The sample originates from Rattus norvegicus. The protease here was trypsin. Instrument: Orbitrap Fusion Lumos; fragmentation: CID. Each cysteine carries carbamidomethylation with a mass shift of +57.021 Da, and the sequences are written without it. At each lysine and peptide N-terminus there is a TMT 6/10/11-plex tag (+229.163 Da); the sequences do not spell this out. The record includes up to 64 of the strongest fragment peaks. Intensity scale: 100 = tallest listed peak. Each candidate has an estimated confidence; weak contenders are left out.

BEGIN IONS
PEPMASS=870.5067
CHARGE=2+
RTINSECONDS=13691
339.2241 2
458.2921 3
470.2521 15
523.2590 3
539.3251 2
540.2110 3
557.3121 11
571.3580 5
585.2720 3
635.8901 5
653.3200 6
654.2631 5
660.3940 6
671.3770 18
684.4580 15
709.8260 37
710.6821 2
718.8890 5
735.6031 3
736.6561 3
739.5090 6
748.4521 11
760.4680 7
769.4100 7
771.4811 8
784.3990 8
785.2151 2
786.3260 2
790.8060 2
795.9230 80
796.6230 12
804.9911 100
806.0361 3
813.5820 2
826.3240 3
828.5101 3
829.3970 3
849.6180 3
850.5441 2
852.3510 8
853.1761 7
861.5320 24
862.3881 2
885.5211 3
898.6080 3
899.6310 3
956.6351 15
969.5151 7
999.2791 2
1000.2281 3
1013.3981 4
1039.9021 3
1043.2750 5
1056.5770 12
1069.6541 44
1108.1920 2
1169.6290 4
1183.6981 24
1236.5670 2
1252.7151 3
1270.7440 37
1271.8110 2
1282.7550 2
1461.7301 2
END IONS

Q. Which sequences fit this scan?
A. EVILSGGAINSPQLL [0.99]

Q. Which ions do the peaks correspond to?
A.
- 557.3121: y5
- 671.3770: y6
- 969.5151: y10
- 1056.5770: y11
- 1169.6290: y12
- 1282.7550: y13
- 458.2921: b2
- 571.3580: b3
- 684.4580: b4
- 771.4811: b5
- 828.5101: b6
- 885.5211: b7
- 1069.6541: b9
- 1183.6981: b10
- 1270.7440: b11
- 539.3251: y5-H2O
- 1252.7151: b11-H2O
- 861.5320: precursor-H2O 2+

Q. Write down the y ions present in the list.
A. y5, y6, y10, y11, y12 and y13.